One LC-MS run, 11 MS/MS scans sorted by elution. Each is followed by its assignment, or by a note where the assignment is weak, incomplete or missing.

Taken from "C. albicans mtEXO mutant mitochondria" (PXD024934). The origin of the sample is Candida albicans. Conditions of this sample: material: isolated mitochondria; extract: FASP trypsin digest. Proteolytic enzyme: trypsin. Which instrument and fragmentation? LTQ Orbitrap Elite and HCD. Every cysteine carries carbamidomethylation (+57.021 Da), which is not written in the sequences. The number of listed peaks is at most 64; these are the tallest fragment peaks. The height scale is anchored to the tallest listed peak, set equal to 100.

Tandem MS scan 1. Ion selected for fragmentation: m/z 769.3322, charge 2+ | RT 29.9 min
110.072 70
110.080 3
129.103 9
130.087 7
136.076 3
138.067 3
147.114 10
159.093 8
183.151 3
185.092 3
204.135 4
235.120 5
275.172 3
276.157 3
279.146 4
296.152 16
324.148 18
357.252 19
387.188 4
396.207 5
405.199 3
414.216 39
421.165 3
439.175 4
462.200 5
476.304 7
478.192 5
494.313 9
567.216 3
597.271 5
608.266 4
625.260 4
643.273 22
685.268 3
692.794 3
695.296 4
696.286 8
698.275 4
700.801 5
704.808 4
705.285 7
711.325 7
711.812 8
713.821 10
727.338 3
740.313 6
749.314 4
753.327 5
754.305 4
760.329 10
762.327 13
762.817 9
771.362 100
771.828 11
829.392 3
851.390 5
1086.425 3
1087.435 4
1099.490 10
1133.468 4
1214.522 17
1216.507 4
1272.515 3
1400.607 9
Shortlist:
* HWDGGISKDDEEK with a sodium ion in place of a proton (+21.982 Da); the site is not settled | probable
Marked peaks:
- H immonium, 110.072
- y1-H2O, 129.103
- y1-NH3, 130.087
- y1, 147.114
- W immonium, 159.093
- y2, 276.157
- a2, 296.152
- b2, 324.148
- y3-H2O, 387.188
- y3, 405.199
- b3-H2O, 421.165
- b3, 439.175
- b4-H2O, 478.192
- b12++, 696.286
- y12++, 700.801
- b7, 753.327
- parent-H2O++, 760.329
- y10, 1099.490
- b10, 1133.468
- y11, 1214.522
- y12, 1400.607

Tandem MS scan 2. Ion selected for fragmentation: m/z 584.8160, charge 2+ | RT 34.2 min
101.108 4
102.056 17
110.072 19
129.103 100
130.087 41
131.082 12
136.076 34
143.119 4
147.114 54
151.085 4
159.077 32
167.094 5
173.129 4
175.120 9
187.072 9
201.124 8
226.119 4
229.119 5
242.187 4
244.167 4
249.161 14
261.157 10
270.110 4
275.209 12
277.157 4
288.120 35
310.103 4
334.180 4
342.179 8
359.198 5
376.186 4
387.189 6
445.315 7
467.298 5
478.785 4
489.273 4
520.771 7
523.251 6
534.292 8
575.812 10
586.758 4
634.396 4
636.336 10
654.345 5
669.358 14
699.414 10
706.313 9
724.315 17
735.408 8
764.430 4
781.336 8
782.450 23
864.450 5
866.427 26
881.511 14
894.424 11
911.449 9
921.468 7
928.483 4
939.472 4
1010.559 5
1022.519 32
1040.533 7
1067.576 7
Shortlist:
* TGEVLSDGIKK and a sodium ion in place of a proton (+21.982 Da), position not fixed by the fragments | probable
Marked peaks:
- K immonium, 101.108
- E immonium, 102.056
- y1-H2O, 129.103
- y1-NH3, 130.087
- a2, 131.082
- y1, 147.114
- b2, 159.077
- int LS-CO, 173.129
- int GE, 187.072
- int LS, 201.124
- int EV, 229.119
- int IK, 242.187
- b3-H2O, 270.110
- y2, 275.209
- b3, 288.120
- b4, 387.189
- y4, 445.315
- y10++, 534.292
- parent-H2O++, 575.812
- y6, 669.358
- b7, 724.315
- y7-H2O, 764.430
- b8, 781.336
- y7, 782.450
- a9, 866.427
- y8, 881.511
- b9, 894.424
- y9, 1010.559
- b10, 1022.519
- y10, 1067.576

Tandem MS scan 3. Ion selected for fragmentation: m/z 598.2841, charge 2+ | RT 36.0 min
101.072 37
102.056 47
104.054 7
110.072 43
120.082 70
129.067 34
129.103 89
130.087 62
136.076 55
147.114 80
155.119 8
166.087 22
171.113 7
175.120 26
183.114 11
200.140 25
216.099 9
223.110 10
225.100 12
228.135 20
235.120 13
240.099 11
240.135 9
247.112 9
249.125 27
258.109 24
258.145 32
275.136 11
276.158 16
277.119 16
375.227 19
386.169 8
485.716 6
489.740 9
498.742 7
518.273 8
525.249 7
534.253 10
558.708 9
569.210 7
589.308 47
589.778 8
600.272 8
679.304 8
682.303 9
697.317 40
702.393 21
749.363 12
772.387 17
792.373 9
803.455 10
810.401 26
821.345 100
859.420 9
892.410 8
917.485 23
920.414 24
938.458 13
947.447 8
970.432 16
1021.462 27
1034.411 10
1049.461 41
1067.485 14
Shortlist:
* GAEQLGAGDVEK with a sodium ion in place of a proton (+21.982 Da); the site is not settled | probable
Marked peaks:
- a2, 101.072
- E immonium, 102.056
- b2, 129.067
- y1-H2O, 129.103
- y1-NH3, 130.087
- y1, 147.114
- int LG, 171.113
- b3-H2O, 240.099
- b3, 258.109
- y2-H2O, 258.145
- y2, 276.158
- y3, 375.227
- b4, 386.169
- y10-H2O++, 525.249
- y10++, 534.253
- parent-NH3++, 589.778
- y7-H2O, 679.304
- y7, 697.317
- y8, 810.401
- b9, 821.345
- b10, 920.414
- y9, 938.458
- a11, 1021.462
- b11, 1049.461

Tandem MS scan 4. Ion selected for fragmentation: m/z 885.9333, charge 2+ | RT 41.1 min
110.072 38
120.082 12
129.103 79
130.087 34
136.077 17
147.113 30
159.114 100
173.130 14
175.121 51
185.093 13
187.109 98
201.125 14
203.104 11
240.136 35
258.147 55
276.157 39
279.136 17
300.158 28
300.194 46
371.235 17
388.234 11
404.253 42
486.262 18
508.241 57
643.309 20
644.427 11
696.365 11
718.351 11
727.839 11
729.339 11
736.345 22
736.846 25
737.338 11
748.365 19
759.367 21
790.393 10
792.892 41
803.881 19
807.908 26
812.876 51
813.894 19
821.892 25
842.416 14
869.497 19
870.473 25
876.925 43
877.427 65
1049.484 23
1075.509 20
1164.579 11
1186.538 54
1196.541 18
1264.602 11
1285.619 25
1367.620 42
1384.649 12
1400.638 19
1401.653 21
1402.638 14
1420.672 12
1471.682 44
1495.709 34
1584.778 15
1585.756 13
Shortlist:
* SVIADVHTTEYEKEK with a sodium ion in place of a proton (+21.982 Da); the site is not settled | probable
Marked peaks:
- H immonium, 110.072
- y1-H2O, 129.103
- y1-NH3, 130.087
- Y immonium, 136.077
- y1, 147.113
- a2, 159.114
- int TT-H2O, 185.093
- b2, 187.109
- int TT, 203.104
- y2-H2O, 258.147
- y2, 276.157
- int IAD, 300.158
- b3, 300.194
- b4, 371.235
- y3, 404.253
- b5, 486.262
- y10++, 643.309
- y5, 696.365
- y12-NH3++, 727.839
- y12++, 736.345
- y12++ M+1, 736.846
- b13++, 748.365
- y13++, 792.892
- b14-H2O++, 803.881
- b14++, 812.876
- y14++, 842.416
- parent-H2O++, 876.925
- parent-NH3++, 877.427
- y8, 1049.484
- b10, 1075.509
- y9, 1186.538
- y10, 1285.619
- b12, 1367.620
- y11, 1400.638
- y11 M+1, 1401.653
- y12, 1471.682
- b13, 1495.709
- y13, 1584.778

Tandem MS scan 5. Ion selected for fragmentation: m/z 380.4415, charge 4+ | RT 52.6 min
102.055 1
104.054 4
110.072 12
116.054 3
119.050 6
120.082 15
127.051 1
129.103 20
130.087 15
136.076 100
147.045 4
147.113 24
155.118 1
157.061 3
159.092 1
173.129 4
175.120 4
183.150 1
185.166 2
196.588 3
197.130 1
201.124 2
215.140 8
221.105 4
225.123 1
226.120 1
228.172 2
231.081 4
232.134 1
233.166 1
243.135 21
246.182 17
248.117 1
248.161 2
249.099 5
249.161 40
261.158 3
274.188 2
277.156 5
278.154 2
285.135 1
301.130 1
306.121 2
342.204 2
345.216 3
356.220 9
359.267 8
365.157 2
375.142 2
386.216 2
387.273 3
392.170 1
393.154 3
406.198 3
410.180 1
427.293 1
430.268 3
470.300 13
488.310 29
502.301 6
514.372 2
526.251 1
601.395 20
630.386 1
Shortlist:
* QHGSLGNYHFVMK picked at isotope +1 | uncertain
Marked peaks:
- M immonium, 104.054
- H immonium, 110.072
- F immonium, 120.082
- y1-H2O, 129.103
- y1-NH3, 130.087
- Y immonium, 136.076
- y1, 147.113
- int SL-CO, 173.129
- b4-H2O++, 196.588
- int SL, 201.124
- b2-H2O, 248.117
- b2-NH3, 249.099
- y2, 278.154
- int HF, 285.135
- int YH, 301.130
- b3-NH3, 306.121
- b4-H2O, 392.170
- b4-NH3, 393.154
- b4, 410.180

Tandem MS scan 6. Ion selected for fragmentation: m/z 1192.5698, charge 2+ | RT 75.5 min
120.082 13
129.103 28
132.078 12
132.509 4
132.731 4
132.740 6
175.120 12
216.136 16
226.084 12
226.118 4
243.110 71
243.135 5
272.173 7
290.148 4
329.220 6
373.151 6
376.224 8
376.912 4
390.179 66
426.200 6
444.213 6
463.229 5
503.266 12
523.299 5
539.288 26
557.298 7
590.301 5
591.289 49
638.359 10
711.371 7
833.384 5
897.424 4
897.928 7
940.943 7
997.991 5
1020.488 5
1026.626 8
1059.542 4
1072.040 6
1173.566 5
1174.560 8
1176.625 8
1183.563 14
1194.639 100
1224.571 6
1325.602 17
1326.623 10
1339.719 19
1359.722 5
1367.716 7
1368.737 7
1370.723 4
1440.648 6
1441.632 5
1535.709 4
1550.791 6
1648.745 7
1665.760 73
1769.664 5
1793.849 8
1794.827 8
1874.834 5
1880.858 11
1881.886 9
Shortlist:
* NQFLSKPQDTGFLSNDGAGGSSR picked at isotope +1 | secure
Molecular formula: C100H155N31O37; Cleavages seen: 11 of 22
Marked peaks:
- F immonium, 120.082
- y1, 175.120
- int SK, 216.136
- b2-NH3, 226.084
- b2, 243.110
- int LSK, 329.220
- b3-NH3, 373.151
- b3, 390.179
- y5, 463.229
- b4, 503.266
- b5, 590.301
- y7, 591.289
- y17++, 833.384
- y18++, 897.424
- y18++ M+1, 897.928
- y19++, 940.943
- y11, 1020.488
- parent-NH3++, 1183.563
- y13, 1224.571
- y15, 1440.648
- y17-NH3, 1648.745
- y17, 1665.760
- y18, 1793.849

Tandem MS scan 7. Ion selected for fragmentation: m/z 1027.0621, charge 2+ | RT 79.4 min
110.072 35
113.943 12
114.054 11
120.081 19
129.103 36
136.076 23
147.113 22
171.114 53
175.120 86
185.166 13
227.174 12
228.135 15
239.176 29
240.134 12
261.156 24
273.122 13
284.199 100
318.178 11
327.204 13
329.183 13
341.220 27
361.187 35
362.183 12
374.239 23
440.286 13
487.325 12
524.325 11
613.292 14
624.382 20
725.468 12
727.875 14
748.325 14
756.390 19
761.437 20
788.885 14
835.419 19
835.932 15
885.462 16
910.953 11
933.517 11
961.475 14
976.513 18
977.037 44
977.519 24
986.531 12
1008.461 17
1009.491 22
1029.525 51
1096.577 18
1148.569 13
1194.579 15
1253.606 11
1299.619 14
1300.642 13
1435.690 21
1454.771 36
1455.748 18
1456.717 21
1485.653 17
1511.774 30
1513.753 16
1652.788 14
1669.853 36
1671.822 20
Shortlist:
* VAIVGTGPGGFYTAHHLLNK picked at isotope +1 | secure
Molecular formula: C95H146N26O25; Cleavages seen: 15 of 19
Marked peaks:
- H immonium, 110.072
- F immonium, 120.081
- y1-H2O, 129.103
- Y immonium, 136.076
- y1, 147.113
- b2, 171.114
- int LL, 227.174
- int LN, 228.135
- y2, 261.156
- b3, 284.199
- int LLN, 341.220
- y3, 374.239
- b5, 440.286
- y4, 487.325
- y5, 624.382
- y13++, 727.875
- y14++, 756.390
- y6, 761.437
- y16++, 835.419
- y8, 933.517
- y19++, 977.037
- y9, 1096.577
- y13, 1454.771
- y14, 1511.774
- y16-NH3, 1652.788
- y16, 1669.853

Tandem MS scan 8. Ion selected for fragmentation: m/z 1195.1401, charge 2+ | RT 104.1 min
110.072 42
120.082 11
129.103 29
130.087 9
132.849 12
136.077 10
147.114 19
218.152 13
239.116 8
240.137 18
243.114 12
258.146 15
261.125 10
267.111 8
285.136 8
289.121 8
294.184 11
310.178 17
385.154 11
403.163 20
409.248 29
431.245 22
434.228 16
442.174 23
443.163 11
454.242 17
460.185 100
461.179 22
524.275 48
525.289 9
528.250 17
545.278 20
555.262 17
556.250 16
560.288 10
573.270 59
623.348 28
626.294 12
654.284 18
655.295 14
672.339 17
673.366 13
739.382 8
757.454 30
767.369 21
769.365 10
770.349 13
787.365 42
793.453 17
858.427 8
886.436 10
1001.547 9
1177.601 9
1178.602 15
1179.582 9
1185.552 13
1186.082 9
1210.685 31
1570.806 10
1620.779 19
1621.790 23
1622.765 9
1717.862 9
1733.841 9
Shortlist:
* VSALTAQFSSWPNNKPIITDAK picked at isotope +1 | probable
Molecular formula: C108H170N28O33; Cleavages seen: 7 of 21
Marked peaks:
- F immonium, 120.082
- y1-H2O, 129.103
- y1-NH3, 130.087
- y1, 147.114
- y2, 218.152
- b3-H2O, 240.137
- b3, 258.146
- y4, 434.228
- y7, 757.454
- b11, 1178.602
- y11, 1210.685
- y14, 1570.806

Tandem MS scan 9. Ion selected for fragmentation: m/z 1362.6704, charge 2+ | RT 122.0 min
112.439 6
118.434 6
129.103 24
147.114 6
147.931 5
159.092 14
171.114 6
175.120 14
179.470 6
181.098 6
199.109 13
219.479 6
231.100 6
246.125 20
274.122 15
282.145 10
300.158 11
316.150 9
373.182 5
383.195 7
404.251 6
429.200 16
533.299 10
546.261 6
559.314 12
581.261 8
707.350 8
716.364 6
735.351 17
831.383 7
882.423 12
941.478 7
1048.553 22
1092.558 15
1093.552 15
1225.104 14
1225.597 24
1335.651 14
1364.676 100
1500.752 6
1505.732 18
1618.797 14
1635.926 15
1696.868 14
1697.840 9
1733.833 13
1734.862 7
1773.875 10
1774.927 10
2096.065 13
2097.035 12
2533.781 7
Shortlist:
* SWPTTESTVDLGLNEPIFSDEKEK picked at isotope +2 | probable
Molecular formula: C120H184N28O44; Cleavages seen: 10 of 23
Marked peaks:
- y1-H2O, 129.103
- y1, 147.114
- W immonium, 159.092
- a2, 246.125
- b2, 274.122
- int PTT-H2O, 282.145
- int PTT, 300.158
- int TVD, 316.150
- y3, 404.251
- int PTTE, 429.200
- y4, 533.299
- y12-NH3++, 716.364
- y6, 735.351
- y7, 882.423
- y9, 1092.558
- y9 M+1, 1093.552
- y22++, 1225.104
- y22++ M+1, 1225.597
- y11, 1335.651
- y13, 1505.732
- y15, 1733.833

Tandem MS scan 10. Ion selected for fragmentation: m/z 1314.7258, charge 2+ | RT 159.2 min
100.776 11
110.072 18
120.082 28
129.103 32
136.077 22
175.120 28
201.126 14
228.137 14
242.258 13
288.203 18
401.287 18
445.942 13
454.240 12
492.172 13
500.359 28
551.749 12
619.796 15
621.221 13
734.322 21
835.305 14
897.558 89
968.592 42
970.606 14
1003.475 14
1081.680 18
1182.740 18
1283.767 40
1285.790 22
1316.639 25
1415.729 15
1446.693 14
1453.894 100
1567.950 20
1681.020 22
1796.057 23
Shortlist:
* INFDDEVDLIGLTTLAPGKDVILR picked at isotope +1 | probable
Molecular formula: C118H195N29O38; Cleavages seen: 11 of 23
Marked peaks:
- F immonium, 120.082
- y1, 175.120
- b2, 228.137
- y2, 288.203
- y3, 401.287
- y4, 500.359
- y8, 897.558
- y9, 968.592
- y10, 1081.680
- y11, 1182.740
- y12, 1283.767
- y14, 1453.894

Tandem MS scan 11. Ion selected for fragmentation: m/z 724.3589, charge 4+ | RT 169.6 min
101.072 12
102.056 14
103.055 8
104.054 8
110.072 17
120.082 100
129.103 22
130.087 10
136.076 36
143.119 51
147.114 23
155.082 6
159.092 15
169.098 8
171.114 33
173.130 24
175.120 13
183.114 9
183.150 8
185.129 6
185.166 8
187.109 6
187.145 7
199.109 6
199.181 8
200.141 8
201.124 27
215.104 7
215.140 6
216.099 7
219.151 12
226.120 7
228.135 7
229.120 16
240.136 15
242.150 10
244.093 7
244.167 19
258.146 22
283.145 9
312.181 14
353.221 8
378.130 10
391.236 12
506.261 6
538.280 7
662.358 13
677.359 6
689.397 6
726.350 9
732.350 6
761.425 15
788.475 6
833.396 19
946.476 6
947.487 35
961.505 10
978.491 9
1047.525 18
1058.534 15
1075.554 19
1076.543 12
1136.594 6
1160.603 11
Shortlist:
* AVPSEVNEQGFVFDDVITITGTFDHR picked at isotope +1 | favoured
* AVPSEVN[+0.9840]EQGFVFDDVITITGTFDHR | outside chance
Either deamidation, or the instrument picked a heavier isotope.
Marked peaks, taking the likeliest candidate:
- Q immonium, 101.072
- E immonium, 102.056
- H immonium, 110.072
- F immonium, 120.082
- a2, 143.119
- b2, 171.114
- y1, 175.120
- y2, 312.181
- int FDD, 378.130
- y6, 732.350
- y7, 833.396
- y8, 946.476
- y8 M+1, 947.487
- y9, 1047.525
- y10, 1160.603